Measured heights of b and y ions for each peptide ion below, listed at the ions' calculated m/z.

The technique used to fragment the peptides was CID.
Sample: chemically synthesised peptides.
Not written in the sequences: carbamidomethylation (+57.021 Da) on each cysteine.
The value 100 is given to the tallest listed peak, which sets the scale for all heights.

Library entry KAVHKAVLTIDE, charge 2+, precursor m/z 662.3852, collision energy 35
200.139 3 b_2
263.087 14 y_2
299.208 5 b_3
318.203 2 b_6^2+
367.737 3 b_7^2+
376.171 5 y_3
424.279 10 b_8^2+
436.267 14 b_4
474.803 12 b_9^2+
477.219 12 y_4
513.285 15 y_9^2+
531.345 62 b_10^2+
562.819 16 y_10^2+
564.362 16 b_5
588.859 100 b_11^2+
590.303 33 y_5
598.338 33 y_11^2+
635.399 38 b_6
689.372 10 y_6
734.467 28 b_7
760.409 13 y_7
847.551 42 b_8
888.504 15 y_8
948.599 23 b_9
1025.563 14 y_9
1061.683 10 b_10
1124.631 5 y_10
1195.668 5 y_11

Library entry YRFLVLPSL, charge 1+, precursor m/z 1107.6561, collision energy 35
316.187 4 y_3
320.172 8 b_2
429.271 14 y_4
467.240 8 b_3
528.339 1 y_5
580.324 19 b_4
641.423 2 y_6
679.393 45 b_5
788.492 2 y_7
792.477 100 b_6
889.529 7 b_7
944.593 8 y_8
976.561 57 b_8

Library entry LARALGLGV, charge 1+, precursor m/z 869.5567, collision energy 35
288.192 3 y_3
341.230 79 b_3
345.213 2 y_4
412.267 37 b_4
458.297 12 y_5
525.351 37 b_5
529.334 10 y_6
582.372 46 b_6
685.436 76 y_7
695.456 64 b_7
752.478 100 b_8
756.473 23 y_8

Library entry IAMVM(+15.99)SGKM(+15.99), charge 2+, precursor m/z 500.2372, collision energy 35
166.053 21 y_1
185.128 31 b_2
293.122 1 y_5^2+
294.148 6 y_2
316.169 23 b_3
342.656 3 y_6^2+
351.170 13 y_3
408.177 100 y_7^2+
415.237 17 b_4
417.714 5 b_8^2+
438.202 44 y_4
443.695 19 y_8^2+
562.273 20 b_5
585.237 80 y_5
649.305 5 b_6
684.305 56 y_6
706.326 6 b_7
815.346 100 y_7
834.421 44 b_8
886.383 27 y_8